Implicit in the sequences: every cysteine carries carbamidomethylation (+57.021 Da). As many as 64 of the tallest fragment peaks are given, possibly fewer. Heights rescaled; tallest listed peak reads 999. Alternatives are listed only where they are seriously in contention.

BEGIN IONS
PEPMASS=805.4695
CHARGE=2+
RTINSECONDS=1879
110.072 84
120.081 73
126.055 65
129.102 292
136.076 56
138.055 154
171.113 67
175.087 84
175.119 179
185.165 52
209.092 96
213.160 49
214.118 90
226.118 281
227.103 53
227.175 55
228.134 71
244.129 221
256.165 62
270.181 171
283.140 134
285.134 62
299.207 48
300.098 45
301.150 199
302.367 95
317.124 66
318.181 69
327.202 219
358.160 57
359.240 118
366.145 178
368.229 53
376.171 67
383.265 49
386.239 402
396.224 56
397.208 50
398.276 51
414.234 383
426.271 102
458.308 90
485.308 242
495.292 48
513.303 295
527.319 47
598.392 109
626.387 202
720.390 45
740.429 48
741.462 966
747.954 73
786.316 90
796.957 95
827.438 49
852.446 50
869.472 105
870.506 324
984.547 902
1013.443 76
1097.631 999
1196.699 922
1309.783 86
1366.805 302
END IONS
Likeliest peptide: DKGIVLNEPSVVALR
Match confidence: very high, 99%
Formula: C71H124N20O22; Monoisotopic mass: 1608.9199 Da; Error: +2.8 ppm; Intensity explained: 80%; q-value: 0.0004; Protein's organism: Legionella pneumophila; Neutral mass: 1608.924 Da; Order not shown by the fragments: P9-V11, A13-L14
Peak labels: 171.113: int(GI), 175.119: y1, 185.165: int(IV-28), 213.160: int(IV), 226.118: b2-18, 227.103: b2-17, 228.134: int(LN), 244.129: b2, 270.181: int(GIV), 283.140: b3-18, 299.207: int(KGI), 301.150: b3, 327.202: int(VLN), 359.240: y3, 383.265: int(GIVL), 386.239: a4, 396.224: b4-18, 397.208: b4-17, 398.276: int(KGIV), 414.234: b4, 458.308: y4, 485.308: a5, 495.292: b5-18, 513.303: b5, 598.392: a6, 626.387: b6, 740.429: b7, 741.462: y7, 747.954: y14^2, 796.957: p-17^2, 852.446: b8-17, 869.472: b8, 870.506: y8, 984.547: y9, 1097.631: y10, 1196.699: y11, 1309.783: y12, 1366.805: y13

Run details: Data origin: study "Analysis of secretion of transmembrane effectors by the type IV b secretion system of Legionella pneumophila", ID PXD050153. In terms of species, the sample is from Legionella pneumophila. The digest was prepared with trypsin. The measurements used Q Exactive as the mass spectrometer and HCD for fragmentation.